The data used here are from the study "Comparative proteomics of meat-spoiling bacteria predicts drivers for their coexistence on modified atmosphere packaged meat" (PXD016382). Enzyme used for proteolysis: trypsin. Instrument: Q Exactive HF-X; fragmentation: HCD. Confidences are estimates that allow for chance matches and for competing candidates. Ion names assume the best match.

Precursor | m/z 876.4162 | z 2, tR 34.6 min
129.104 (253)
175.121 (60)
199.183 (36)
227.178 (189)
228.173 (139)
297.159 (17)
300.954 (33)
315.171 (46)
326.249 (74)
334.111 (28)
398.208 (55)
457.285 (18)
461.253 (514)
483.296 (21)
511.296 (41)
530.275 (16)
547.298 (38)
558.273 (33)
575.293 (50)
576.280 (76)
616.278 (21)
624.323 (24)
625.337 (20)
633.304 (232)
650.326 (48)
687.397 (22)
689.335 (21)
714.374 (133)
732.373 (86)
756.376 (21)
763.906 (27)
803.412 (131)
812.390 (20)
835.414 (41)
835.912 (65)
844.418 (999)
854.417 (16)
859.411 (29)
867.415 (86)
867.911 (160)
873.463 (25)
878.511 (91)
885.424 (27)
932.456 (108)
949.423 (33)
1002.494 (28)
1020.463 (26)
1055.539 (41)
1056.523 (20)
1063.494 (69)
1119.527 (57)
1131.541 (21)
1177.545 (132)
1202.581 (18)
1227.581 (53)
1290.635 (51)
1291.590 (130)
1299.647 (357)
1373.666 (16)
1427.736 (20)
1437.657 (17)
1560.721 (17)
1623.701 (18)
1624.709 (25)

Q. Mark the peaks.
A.
m/z 175.121: y1
m/z 297.159: b3-H2O
m/z 315.171: b3
m/z 334.111: internal-GEM[Oxidation]
m/z 398.208: b4-CH4SO
m/z 461.253: y4
m/z 511.296: b5-CH4SO
m/z 547.298: a5
m/z 558.273: y5-H2O
m/z 575.293: b5
m/z 576.280: y5
m/z 616.278: y6-NH3
m/z 625.337: b6-CH4SO
m/z 633.304: y6
m/z 689.335: b6
m/z 732.373: y7
m/z 756.376: b7-CH4SO
m/z 803.412: y8
m/z 844.418: p-CH4SO²⁺
m/z 867.415: p-H2O²⁺
m/z 867.911: p-NH3²⁺
m/z 885.424: b8-CH4SO
m/z 932.456: y9
m/z 949.423: b8
m/z 1020.463: b9
m/z 1055.539: b10-CH4SO
m/z 1063.494: y10
m/z 1119.527: b10
m/z 1177.545: y11
m/z 1227.581: b12-CH4SO
m/z 1290.635: y12
m/z 1291.590: b12
m/z 1373.666: y13-CH4SO
m/z 1437.657: y13

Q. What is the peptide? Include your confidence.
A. KGEM[Oxidation]INMEAVGN[Deamidated]GQTR
ID confidence: secure

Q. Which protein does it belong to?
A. Large ribosomal subunit assembly factor BipA (typA, A0AB35FWT7, Leuconostoc gelidum), residues 427 to 442.

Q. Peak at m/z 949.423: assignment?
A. The ion at m/z 949.423 is b8, corresponding to the first 8 residues (KGEMINME), charge 1+.

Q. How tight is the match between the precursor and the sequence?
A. The calculated m/z comes out at 876.4062, for an error of +11.4 ppm.